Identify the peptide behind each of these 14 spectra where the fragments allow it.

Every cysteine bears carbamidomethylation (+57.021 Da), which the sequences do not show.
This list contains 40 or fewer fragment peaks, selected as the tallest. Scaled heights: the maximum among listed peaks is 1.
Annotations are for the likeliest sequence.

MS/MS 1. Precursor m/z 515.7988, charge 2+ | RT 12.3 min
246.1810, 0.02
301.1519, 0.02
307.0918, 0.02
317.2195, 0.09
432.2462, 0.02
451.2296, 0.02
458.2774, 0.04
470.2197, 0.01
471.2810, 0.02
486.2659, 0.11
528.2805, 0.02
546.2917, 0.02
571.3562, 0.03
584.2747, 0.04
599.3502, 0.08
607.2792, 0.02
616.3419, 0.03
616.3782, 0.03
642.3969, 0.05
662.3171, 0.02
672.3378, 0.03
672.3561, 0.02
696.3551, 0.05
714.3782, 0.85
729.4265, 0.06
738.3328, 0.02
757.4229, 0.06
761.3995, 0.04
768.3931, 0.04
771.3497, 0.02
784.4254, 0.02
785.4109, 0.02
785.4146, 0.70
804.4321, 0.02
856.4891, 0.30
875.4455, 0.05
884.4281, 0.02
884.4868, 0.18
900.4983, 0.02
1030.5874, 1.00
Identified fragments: 246.1810 is y2 +VK, 317.2195 is y3 +A, 432.2462 is y4 +D, 761.3995 is y7 +SEI, 486.2659 is b4, 599.3502 is b5 +I, 714.3782 is b6 +D, 785.4146 is b7 +A, 884.4868 is b8 +V, 768.3931 is b7-NH3, 571.3562 is a5, 757.4229 is a7, 856.4891 is a8, 1030.5874 is prec
Suggested sequence: LRSEIDAVK (99%)
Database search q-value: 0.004; Residues whose order the peaks leave open: L1-R2, S3-E4

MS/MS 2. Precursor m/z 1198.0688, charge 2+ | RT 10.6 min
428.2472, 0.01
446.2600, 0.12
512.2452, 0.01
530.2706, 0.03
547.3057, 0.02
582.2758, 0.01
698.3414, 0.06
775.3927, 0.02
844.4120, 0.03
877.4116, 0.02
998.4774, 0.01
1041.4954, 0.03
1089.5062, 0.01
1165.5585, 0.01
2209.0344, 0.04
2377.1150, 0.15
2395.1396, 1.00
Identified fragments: 446.2600 is y4, 547.3057 is y5 +T, 1165.5585 is y11, 2209.0344 is y21, 844.4120 is b8, 428.2472 is y4-H2O, 512.2452 is b5-H2O, 698.3414 is b7-H2O
Suggested sequence: SVQTNSVQNQGSSSQNTTTPTTK (60%)

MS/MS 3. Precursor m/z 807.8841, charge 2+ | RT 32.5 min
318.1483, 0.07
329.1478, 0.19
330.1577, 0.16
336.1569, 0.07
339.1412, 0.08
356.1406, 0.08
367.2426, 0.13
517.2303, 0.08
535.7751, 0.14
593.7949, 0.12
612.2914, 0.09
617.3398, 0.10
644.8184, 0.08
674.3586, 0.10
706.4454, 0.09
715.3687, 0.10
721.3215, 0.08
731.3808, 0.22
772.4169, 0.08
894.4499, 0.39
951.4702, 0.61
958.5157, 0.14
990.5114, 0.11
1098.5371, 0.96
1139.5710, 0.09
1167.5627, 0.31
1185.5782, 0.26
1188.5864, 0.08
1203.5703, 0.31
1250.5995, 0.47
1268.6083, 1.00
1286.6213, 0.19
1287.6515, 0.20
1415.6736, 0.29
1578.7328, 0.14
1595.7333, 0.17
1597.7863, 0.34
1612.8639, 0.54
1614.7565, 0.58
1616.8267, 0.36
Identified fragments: 329.1478 is y2 +FY, 517.2303 is y4 +ST, 721.3215 is y6 +GF, 367.2426 is b3 +RPL, 617.3398 is b5 +SY, 674.3586 is b6 +G, 731.3808 is b7 +G, 894.4499 is b8 +Y, 951.4702 is b9 +G, 1098.5371 is b10 +F, 1185.5782 is b11 +S, 1286.6213 is b12 +T, 1167.5627 is b11-H2O, 1268.6083 is b12-H2O, 1415.6736 is b13-H2O, 1614.7565 is prec, 336.1569 is int(FST)
Suggested sequence: RPLSYGGYGFSTFY (99%)
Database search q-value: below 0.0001; Residues whose order the peaks leave open: R1-L3, S4-Y5, F13-Y14

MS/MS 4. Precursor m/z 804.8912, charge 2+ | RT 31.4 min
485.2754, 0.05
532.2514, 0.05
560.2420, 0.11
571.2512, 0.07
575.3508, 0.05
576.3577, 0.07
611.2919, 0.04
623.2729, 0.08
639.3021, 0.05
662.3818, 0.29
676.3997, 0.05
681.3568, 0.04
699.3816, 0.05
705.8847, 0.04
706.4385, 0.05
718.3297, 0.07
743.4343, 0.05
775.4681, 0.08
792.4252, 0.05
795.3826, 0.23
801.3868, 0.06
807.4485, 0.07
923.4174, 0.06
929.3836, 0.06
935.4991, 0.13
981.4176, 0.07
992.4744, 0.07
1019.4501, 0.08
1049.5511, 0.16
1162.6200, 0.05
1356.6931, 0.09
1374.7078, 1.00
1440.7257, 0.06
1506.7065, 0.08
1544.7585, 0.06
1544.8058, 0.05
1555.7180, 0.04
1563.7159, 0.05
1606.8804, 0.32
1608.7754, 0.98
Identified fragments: 575.3508 is y5, 662.3818 is y6 +S, 775.4681 is y7 +I, 935.4991 is y8 +C, 1049.5511 is y9 +N, 1162.6200 is y10 +L, 1374.7078 is y12 +PD, 560.2420 is b5, 1356.6931 is y12-H2O, 929.3836 is b8-H2O, 1608.7754 is prec
Suggested sequence: M(+15.99)SPDLNCISSSLLR (99%)
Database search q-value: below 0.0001; Residues whose order the peaks leave open: M1-S2, P3-D4, S10-R14

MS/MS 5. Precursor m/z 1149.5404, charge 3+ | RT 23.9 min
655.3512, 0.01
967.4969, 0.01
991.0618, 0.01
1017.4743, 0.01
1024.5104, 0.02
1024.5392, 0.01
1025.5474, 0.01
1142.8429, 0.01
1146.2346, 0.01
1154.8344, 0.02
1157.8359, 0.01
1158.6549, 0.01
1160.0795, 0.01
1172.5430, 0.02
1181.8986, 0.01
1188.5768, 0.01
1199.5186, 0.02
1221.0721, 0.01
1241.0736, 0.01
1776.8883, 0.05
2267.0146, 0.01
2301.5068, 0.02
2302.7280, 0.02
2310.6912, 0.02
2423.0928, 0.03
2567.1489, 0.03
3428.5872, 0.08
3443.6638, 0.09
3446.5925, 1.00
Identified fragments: 967.4969 is y9, 1024.5104 is y10 +G, 1776.8883 is y20, 1199.5186 is b11, 2267.0146 is b23, 2423.0928 is b25 +GV, 2567.1489 is b27 +GS, 3446.5925 is prec
Suggested sequence: SQLVHGCSQDSDELNPGGLGSAGGVGSPEPPTSPR (60%)

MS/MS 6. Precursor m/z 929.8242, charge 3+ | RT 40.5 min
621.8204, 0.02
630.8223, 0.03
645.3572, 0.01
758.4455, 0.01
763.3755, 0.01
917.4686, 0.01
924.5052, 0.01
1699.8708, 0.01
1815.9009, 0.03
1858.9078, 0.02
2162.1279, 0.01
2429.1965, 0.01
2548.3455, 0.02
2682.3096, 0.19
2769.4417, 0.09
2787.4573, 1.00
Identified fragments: 645.3572 is y5, 758.4455 is y6 +L, 630.8223 is b11^2, 1815.9009 is b16, 621.8204 is b11-H2O^2, 2787.4573 is prec
Suggested sequence: ELGDVLQRPHDPETIDLTLELLDR (60%)

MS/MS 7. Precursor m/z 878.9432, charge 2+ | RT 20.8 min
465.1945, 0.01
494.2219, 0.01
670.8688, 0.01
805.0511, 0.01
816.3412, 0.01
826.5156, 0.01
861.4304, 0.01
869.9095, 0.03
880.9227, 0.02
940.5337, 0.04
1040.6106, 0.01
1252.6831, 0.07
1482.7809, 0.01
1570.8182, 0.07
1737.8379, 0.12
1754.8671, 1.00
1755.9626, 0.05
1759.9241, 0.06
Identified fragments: 826.5156 is y7, 1040.6106 is y9 +VD, 1252.6831 is y11 +PD, 1570.8182 is y15, 816.3412 is b9
Suggested sequence: DASGSSPDVDLERPLAK (90%)
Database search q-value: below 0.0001; Residues whose order the peaks leave open: D1-A2, S3-S6, P7-D8, L11-K17

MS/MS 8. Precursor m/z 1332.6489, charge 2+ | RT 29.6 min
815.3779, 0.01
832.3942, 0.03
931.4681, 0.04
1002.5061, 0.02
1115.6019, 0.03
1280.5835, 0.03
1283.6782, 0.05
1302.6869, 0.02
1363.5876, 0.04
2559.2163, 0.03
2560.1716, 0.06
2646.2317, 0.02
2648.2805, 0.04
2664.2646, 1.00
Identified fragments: 1363.5876 is y12, 832.3942 is b8, 931.4681 is b9 +V, 1002.5061 is b10 +A, 1115.6019 is b11 +L, 815.3779 is b8-NH3, 1283.6782 is b13-H2O, 2664.2646 is prec
Suggested sequence: VSTTENSLVALSVPAEDDTCNSQVK (60%)

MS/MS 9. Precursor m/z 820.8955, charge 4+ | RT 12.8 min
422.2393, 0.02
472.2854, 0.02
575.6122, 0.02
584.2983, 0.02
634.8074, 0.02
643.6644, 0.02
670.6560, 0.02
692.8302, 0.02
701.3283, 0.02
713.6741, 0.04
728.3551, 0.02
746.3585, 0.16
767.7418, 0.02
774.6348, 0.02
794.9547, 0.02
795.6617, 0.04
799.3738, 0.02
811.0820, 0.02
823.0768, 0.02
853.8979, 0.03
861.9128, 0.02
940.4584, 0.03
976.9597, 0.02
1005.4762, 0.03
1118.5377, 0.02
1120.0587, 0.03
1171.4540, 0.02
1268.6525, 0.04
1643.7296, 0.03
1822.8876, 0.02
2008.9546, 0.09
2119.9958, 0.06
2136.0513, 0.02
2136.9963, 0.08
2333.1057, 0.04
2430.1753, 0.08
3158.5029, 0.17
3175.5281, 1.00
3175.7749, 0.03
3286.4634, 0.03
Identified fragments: 1268.6525 is y12, 746.3585 is b6, 940.4584 is b8 +PP, 584.2983 is b10^2 +VQ, 728.3551 is b6-H2O
Suggested sequence: RPQYSNPPVQGEVMENADNQGAGEQGRPVR (60%)

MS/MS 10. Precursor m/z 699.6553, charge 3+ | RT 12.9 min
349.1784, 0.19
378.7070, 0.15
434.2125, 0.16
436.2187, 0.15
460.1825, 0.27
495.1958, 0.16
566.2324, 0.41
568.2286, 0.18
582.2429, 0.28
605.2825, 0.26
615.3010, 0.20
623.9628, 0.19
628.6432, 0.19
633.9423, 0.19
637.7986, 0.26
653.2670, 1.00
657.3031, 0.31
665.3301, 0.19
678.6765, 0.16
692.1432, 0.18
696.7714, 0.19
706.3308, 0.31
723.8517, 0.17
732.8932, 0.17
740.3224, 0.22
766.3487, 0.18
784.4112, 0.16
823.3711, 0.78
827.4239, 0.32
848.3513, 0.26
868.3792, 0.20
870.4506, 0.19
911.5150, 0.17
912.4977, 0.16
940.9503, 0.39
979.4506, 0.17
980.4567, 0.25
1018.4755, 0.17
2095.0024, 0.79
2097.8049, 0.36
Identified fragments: 349.1784 is y3 +SSR, 566.2324 is y5 +CG, 653.2670 is y6 +S, 766.3487 is y7 +L, 823.3711 is y8 +G, 827.4239 is b8, 637.7986 is b13^2, 657.3031 is b14-H2O^2
Suggested sequence: KPSLNSEAASSSDGLSCGSSR (90%)
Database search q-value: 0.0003; Residues whose order the peaks leave open: K1-A8, A9-D13, C17-G18, S19-R21

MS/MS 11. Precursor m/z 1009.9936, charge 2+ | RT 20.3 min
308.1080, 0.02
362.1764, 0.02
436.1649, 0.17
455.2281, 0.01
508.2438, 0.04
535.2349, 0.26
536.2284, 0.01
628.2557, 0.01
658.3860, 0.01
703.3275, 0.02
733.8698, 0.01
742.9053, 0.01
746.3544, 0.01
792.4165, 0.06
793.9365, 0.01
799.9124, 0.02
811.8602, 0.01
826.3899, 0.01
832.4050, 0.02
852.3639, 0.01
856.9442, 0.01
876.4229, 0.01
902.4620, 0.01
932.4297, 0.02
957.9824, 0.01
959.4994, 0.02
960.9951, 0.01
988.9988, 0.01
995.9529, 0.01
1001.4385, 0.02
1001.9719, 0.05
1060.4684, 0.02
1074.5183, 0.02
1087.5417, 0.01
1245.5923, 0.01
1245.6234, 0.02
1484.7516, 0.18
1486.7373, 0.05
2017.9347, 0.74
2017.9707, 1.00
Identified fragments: 902.4620 is y10, 959.4994 is y11 +G, 1087.5417 is y13 +GA, 1245.6234 is y15 +GT, 1484.7516 is y18 +PAA, 792.4165 is y19^2 +V, 308.1080 is b2 +FC, 436.1649 is b3 +Q, 535.2349 is b4 +V, 703.3275 is b6 +PA, 932.4297 is b9 +AGT, 1060.4684 is b11 +GA, 733.8698 is y18-H2O^2, 455.2281 is int(PAAGTG)
Suggested sequence: FCQVPAAGTGAGTGSSGPGLAR (90%)
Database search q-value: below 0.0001; Residues whose order the peaks leave open: F1-C2, P5-A6, G8-T9, G10-A11, T13-R22

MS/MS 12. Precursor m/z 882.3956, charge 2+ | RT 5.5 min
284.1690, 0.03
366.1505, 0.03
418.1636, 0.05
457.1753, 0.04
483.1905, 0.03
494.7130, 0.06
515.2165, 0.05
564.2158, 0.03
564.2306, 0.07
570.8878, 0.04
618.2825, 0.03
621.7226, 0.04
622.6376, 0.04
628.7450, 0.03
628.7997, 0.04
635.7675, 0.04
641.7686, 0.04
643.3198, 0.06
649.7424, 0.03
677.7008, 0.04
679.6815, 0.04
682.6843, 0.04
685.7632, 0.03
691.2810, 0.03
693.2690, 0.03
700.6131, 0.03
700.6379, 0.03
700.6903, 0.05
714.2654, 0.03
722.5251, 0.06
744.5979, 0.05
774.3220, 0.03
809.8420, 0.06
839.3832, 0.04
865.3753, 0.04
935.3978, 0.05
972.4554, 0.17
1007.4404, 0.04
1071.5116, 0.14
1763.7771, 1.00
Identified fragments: 284.1690 is y2 +HK, 643.3198 is y6, 972.4554 is y10, 1071.5116 is y11 +V, 564.2306 is b7, 693.2690 is b8 +E, 774.3220 is b9-H2O, 1763.7771 is prec
Suggested sequence: SSSSAGSEVGGQSTGSNHK (90%)
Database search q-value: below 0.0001; Residues whose order the peaks leave open: S1-S7, G10-S13, T14-N17, H18-K19

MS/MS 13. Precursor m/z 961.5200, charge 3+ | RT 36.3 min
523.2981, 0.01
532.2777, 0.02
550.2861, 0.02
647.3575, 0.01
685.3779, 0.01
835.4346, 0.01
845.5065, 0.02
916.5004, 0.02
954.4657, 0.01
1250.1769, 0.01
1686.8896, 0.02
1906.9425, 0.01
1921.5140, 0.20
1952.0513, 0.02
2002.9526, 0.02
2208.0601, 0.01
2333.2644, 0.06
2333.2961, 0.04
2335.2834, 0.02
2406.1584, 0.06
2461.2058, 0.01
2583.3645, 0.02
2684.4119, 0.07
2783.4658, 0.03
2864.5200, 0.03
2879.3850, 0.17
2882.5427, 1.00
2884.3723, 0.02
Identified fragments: 845.5065 is y8, 1686.8896 is y16, 1952.0513 is y18 +HK, 2333.2644 is y22, 2583.3645 is y24 +SY, 2684.4119 is y25 +T, 2783.4658 is y26 +V, 550.2861 is b5, 647.3575 is b12^2, 835.4346 is y16-NH3^2, 532.2777 is b5-H2O, 2882.5427 is prec
Suggested sequence: VVTSYPNAVHKPPSGIENFLASLNLSK (90%)
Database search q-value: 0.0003; Residues whose order the peaks leave open: S4-Y5, P6-V9, H10-K11, P13-F19, L20-K27

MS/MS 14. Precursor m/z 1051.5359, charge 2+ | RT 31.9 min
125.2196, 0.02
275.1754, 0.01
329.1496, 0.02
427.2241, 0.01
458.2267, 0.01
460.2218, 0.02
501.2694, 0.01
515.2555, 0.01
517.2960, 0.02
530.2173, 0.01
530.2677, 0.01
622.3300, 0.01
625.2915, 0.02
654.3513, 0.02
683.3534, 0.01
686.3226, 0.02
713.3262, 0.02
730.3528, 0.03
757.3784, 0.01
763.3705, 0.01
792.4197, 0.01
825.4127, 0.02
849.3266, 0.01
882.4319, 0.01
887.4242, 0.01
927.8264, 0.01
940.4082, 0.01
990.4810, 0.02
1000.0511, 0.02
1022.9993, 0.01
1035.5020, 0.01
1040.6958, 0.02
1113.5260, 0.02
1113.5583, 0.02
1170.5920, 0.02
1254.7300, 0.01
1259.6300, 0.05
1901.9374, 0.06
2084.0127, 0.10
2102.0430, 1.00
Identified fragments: 275.1754 is y2 +QK, 517.2960 is y4 +LE, 654.3513 is y5 +H, 1259.6300 is y10, 887.4242 is y15^2, 1901.9374 is y16 +Q, 458.2267 is b4, 990.4810 is b9, 625.2915 is b6-H2O, 825.4127 is b8-H2O, 2102.0430 is prec
Suggested sequence: SLQEANSIFEESLHLEQK (90%)
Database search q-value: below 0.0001; Residues whose order the peaks leave open: S1-L2, A5-I8, E10-L13, L15-E16, Q17-K18

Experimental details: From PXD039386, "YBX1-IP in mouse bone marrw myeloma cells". The biological source of the sample is Mus musculus. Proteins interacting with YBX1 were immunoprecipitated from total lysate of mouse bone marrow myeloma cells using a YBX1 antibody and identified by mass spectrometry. Recorded for this sample: material: bone marrow myeloma cells; treatment: immunoprecipitation with anti-YBX1 antibody; extract: YBX1 immunoprecipitate, in-gel trypsin digest. The proteins were cleaved with trypsin. Spectra were acquired by CID fragmentation; the instrument was Q Exactive HF.